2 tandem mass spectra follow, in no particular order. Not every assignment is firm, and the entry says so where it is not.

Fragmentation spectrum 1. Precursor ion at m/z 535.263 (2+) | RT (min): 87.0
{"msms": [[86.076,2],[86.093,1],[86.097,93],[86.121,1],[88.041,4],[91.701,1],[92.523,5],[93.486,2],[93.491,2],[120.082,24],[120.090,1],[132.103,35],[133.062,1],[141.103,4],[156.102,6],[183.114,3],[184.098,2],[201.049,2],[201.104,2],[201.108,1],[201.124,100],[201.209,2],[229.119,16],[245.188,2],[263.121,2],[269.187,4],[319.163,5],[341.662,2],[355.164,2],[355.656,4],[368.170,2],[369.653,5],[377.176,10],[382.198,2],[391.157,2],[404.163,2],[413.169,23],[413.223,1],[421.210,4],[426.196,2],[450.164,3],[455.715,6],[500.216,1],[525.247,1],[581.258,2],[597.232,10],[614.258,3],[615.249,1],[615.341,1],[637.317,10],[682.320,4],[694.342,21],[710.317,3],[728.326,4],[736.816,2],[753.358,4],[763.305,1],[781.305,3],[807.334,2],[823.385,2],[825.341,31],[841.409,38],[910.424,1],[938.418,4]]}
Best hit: no confident match

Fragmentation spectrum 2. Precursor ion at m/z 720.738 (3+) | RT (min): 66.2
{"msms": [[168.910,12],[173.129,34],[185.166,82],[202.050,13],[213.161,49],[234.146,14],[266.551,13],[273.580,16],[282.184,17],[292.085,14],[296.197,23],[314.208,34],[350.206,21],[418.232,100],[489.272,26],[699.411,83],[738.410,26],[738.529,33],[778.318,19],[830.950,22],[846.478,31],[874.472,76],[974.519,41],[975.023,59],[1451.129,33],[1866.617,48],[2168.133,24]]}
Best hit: LVTVSSASTKGPSVFPLAPSSK
Est. probability: 0.90
Also possible: none found
Theoretical neutral mass: 2159.1838 Da
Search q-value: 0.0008
Order taken from the database: L1-V2, S6-V14, P16-L17, P19-S20, S21-K22
Peak annotations:
  185.166 a2
  213.161 b2
  234.146 y2
  282.184 int. PLA
  296.197 b3-H2O
  314.208 b3
  350.206 y7²⁺
  418.232 y4
  489.272 y5
  699.411 y7
  830.950 y17²⁺
  846.478 y8
  874.472 y18²⁺
  974.519 y20²⁺
  975.023 y20²⁺ 13C

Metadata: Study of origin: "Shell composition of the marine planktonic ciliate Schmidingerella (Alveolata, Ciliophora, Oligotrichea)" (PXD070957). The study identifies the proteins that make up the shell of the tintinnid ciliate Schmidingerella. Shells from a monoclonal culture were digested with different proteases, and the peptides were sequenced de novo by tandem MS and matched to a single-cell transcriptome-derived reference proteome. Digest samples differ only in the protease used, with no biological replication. About 500–700 shells per sample digested in TEAB with proteinase K plus trypsin, proteinase K alone, or elastase; C18 tip cleanup; nanoUHPLC on an Aurora C18 column; Q Exactive HCD data-dependent acquisition at three scan ranges. Protease used: trypsin. The instrument in this experiment was Q Exactive; ions were fragmented by HCD.